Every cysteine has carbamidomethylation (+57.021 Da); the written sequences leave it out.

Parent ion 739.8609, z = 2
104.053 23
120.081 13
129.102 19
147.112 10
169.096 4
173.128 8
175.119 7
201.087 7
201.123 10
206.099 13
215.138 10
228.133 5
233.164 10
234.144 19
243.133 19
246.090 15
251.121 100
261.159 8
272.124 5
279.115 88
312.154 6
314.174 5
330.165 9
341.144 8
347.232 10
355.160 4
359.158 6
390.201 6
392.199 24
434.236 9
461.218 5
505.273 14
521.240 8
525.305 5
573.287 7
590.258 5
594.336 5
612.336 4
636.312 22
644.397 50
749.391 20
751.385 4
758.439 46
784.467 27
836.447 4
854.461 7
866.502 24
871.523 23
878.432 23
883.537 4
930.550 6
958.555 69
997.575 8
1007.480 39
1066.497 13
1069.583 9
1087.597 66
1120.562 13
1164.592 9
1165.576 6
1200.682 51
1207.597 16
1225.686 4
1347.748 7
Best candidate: GDVSLEELMASATR
Reliability: 0.99
PTMs: none
Calculated mass: 1477.7083 Da
Precursor mass error: -0.7 ppm
From protein: 3'(2'),5'-bisphosphate nucleotidase CysQ (cysQ, A0AAQ0RTL5)
Protein positions: 146-159
Organism: Bacteroides intestinalis
Precursor neutral mass: 1477.707 Da
Order not fixed by the main ion series: G1-V3, S11-T13
Ion assignments: 1007.480: y9, 104.053: immonium M, 878.432: y8, 636.312: y6, 749.391: y7, 1207.597: y11, 505.273: y5, 1120.562: y10, 434.236: y4, 341.144: b4-H2O, 175.119: y1, 359.158: b4, 272.124: b3
Apparently also in the isolation window: MFLESINPSLISK [z=2] - 147.112: y1, 234.144: y2, 279.115: b2, 392.199: b3, 521.240: b4, 644.397: y6, 758.439: y7, 871.523: y8, 958.555: y9, 1087.597: y10, 1200.682: y11, 1347.748: y12

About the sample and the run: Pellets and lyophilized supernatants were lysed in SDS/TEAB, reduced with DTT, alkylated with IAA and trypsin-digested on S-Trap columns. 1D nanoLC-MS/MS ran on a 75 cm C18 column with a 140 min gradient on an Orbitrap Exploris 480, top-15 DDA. Proteolysis: trypsin. Data were collected with HCD fragmentation on Orbitrap Exploris 480.